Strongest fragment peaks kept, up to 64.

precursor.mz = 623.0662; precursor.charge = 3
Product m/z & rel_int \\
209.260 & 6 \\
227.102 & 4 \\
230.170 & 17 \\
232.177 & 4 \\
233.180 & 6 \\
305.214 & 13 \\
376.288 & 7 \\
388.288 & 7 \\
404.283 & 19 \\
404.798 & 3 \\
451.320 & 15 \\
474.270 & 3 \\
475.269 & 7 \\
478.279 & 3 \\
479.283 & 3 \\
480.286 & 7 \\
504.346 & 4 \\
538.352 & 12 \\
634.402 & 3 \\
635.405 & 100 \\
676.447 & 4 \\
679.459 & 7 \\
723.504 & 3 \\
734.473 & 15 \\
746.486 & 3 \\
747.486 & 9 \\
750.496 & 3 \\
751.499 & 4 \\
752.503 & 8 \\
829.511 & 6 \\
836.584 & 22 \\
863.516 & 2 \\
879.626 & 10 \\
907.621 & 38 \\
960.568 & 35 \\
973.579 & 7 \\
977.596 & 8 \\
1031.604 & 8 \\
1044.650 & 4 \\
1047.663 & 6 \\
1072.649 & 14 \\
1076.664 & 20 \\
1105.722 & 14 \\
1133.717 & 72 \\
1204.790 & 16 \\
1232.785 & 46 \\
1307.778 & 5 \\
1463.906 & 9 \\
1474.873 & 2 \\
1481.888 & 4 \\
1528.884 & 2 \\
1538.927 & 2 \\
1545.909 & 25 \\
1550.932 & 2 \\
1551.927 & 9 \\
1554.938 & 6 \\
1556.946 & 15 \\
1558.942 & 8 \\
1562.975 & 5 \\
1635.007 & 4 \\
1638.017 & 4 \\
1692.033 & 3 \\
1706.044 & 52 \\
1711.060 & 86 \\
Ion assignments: 451.320 = y1 +K[TMTpro], 538.352 = y2 +S, 635.405 = y3 +P, 734.473 = y4 +V, 863.516 = y5 +E, 960.568 = y6 +P, 1031.604 = y7 +A, 1463.906 = y8 +K[TMTpro], 404.283 = b1 +[TMTpro]-V, 836.584 = b2 +K[TMTpro], 907.621 = b3 +A, 1133.717 = b5 +PE, 1232.785 = b6 +V, 376.288 = a1, 879.626 = a3, 1105.722 = a5, 1204.790 = a6, 227.102 = internal-PE, 504.346 = internal-K[TMTpro]A, 305.214 = cleaved tag
Match: [TMTpro]-VK[TMTpro]APEVPSK[TMTpro] (99%)
Modifications: a TMTpro tag on the N-terminus, a TMTpro tag on K2 and a TMTpro tag on K9 | Precursor error: +0.4 ppm | Share of listed intensity explained: 53% | Species: Python bivittatus | Measured neutral mass: 1866.177 Da

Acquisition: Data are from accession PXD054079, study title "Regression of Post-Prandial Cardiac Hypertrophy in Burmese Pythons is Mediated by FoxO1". Species: Python bivittatus. The study asks how post-prandial cardiac hypertrophy in Burmese pythons regresses during fasting after a meal. Python ventricular tissue from several feeding timepoints (2 pythons per timepoint, 2 preparations per ventricle) was profiled by TMT-based proteomics alongside transcriptomics, and FoxO1 function was tested in cultured cardiomyocytes treated with post-fed python plasma. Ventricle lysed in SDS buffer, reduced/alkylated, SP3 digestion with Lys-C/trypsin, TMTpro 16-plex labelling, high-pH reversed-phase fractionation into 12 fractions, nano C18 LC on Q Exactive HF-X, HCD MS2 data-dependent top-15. The sample: material: heart ventricle tissue; mixed: pooled feeding timepoints (TMT multiplex). Digestion protease: trypsin. Run on Q Exactive HF-X. Note that fragments of known charge are reported as if singly charged.